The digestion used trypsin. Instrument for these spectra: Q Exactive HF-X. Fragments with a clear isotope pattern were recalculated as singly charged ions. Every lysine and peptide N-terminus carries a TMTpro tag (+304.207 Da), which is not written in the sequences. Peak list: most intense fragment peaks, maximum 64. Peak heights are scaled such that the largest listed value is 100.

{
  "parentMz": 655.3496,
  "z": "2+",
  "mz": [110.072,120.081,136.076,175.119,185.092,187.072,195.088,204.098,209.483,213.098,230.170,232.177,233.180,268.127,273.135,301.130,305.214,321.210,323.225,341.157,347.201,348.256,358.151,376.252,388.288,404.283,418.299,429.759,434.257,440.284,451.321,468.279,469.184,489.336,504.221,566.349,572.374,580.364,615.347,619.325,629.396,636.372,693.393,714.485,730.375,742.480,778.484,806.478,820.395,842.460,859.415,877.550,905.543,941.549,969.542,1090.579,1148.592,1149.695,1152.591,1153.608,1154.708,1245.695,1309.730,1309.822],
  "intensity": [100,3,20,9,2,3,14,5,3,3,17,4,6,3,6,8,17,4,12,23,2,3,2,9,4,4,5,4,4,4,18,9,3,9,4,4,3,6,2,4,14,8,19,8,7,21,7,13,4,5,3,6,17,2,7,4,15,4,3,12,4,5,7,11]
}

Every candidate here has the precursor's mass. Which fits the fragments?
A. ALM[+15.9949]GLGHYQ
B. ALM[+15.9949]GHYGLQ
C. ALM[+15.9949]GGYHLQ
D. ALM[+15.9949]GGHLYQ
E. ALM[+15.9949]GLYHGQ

The answer is E, ALM[+15.9949]GLYHGQ.

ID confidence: secure, 99%
Interpreted peaks: [(110.072, "immonium H"), (341.157, "y3"), (742.480, "b5-CH4SO"), (136.076, "immonium Y"), (693.393, "b4"), (905.543, "b6-CH4SO"), (305.214, "whole tag"), (629.396, "b4-CH4SO"), (806.478, "b5"), (489.336, "b2"), (376.252, "b1"), (636.372, "b3"), (969.542, "b6"), (778.484, "a5"), (204.098, "y2"), (504.221, "y4"), (572.374, "b3-CH4SO"), (348.256, "a1"), (187.072, "y2-NH3"), (941.549, "a6"), (358.151, "internal YHG")]